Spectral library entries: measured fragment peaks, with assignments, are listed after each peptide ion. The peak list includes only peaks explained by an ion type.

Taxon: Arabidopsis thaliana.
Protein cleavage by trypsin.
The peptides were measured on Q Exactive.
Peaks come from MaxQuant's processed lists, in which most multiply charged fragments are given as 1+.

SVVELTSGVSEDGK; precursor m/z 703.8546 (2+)
> 129.101	14 y1-H2O+
> 147.112	13 y1+
> 159.112	63 a2+
> 187.107	59 b2+
> 201.122	16 internal-VE-CO
> 204.133	10 y2+
> 215.138	48 internal-LT
> 229.117	67 internal-VE
> 243.133	13 internal-EL
> 286.174	26 b3+
> 319.160	11 y3+
> 342.199	14 internal-VEL
> 415.216	10 b4+
> 448.203	5 y4+
> 517.221	7 y5-H2O+
> 535.232	58 y5+
> 691.320	46 y7+
> 695.330	8 precursor-NH3++
> 778.354	47 y8+
> 879.404	100 y9+
> 992.487	70 y10+
> 1103.523	9 y11-H2O+
> 1121.526	63 y11+
> 1220.588	18 y12+
Confidence: 99%

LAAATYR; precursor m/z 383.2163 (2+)
> 136.075	6 imm. Y
> 143.081	3 internal-AA
> 157.133	26 a2+
> 158.092	1 y1-NH3+
> 175.118	11 y1+
> 185.128	19 b2+
> 244.128	2 internal-AAT
> 256.164	3 b3+
> 282.149	1 y5-H2O++
> 321.154	6 y2-NH3+
> 338.180	2 y2+
> 422.201	4 y3-NH3+
> 439.228	10 y3+
> 492.255	2 y4-H2O+
> 510.265	21 y4+
> 563.291	2 y5-H2O+
> 564.274	2 y5-NH3+
> 581.301	100 y5+
> 652.338	59 y6+
Confidence: 99%

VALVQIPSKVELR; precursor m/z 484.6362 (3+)
> 143.117	14 a2+
> 171.112	9 b2+
> 185.127	4 internal-AL
> 228.133	8 internal-VQ
> 284.195	3 b3+
> 288.201	4 y2+
> 341.217	11 internal-LVQ
> 412.254	6 internal-ALVQ
> 584.857	4 y10++
> 641.396	14 y11++
> 828.491	100 y7+
> 941.572	11 y8+
> 1052.615	3 y9-NH3+
> 1352.820	9 y12+
Confidence: 99%

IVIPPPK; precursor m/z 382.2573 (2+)
> 129.102	11 y1-H2O+
> 130.086	5 y1-NH3+
> 147.112	4 y1+
> 185.164	41 a2+
> 195.113	6 internal-PP
> 213.159	29 b2+
> 219.640	7 y4++
> 244.164	5 y2+
> 341.217	30 y3+
> 438.270	100 y4+
> 551.355	23 y5+
Confidence: 98%